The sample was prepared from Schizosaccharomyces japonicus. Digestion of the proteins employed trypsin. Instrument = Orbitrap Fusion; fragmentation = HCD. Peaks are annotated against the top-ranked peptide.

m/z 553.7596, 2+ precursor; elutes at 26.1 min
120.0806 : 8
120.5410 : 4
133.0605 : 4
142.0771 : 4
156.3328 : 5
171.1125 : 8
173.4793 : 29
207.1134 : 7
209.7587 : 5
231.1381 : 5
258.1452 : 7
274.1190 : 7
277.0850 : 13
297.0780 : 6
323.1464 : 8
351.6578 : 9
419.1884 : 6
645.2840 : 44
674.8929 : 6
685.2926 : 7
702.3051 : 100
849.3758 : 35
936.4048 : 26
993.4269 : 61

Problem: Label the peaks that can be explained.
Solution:
419.1884 y3
645.2840 y5
323.1464 y5++
702.3051 y6
351.6578 y6++
849.3758 y7
936.4048 y8
993.4269 y9
171.1125 b2
258.1452 b3
120.0806 imm(F)

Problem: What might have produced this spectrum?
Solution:
1. IGSFGPEEDR | 99%

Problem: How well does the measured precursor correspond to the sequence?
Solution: The mass error is +0.6 ppm, as the calculated m/z is 553.7593.

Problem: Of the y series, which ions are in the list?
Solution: y3, y5, y6, y7, y8 and y9.

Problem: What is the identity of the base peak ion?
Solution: Identity of m/z 702.3051: y6 - the last 6 residues (GPEEDR), charge 1+.

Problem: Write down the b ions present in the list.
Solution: b2 and b3.